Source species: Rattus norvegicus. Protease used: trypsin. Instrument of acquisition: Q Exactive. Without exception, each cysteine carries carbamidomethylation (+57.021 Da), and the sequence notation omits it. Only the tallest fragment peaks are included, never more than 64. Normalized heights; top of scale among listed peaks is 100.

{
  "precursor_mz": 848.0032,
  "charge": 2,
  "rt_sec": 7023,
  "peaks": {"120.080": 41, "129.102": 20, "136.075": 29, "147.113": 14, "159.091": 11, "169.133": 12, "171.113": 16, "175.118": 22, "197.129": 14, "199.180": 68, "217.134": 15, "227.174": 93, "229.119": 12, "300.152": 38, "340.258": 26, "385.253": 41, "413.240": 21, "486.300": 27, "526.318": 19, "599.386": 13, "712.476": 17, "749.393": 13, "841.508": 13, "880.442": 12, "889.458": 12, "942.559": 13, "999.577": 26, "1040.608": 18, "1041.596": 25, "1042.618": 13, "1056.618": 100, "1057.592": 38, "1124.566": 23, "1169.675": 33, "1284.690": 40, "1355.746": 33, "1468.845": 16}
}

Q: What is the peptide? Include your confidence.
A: LLLADLGGTELLTPLR (prob. 99%)

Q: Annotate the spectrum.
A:
y1 175.12
y3 385.25
y4 486.30
y5 599.39
y6 712.48
y7 841.51
y8 942.56
y9 999.58
y11 1169.68
y13 1355.75
y14 1468.85
b2 227.17
b3 340.26
b5 526.32
a2 199.18
internal LG 171.11
internal DL 229.12
internal LAD 300.15
internal LLAD 413.24

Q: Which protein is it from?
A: von Willebrand factor A domain-containing protein 5A (Vwa5al1, D4A1U8), residues 476 to 491.

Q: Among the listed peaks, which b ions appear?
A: b2, b3 and b5.

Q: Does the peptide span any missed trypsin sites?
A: Missed sites: 0.

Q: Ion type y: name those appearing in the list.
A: y1, y3, y4, y5, y6, y7, y8, y9, y11, y13 and y14.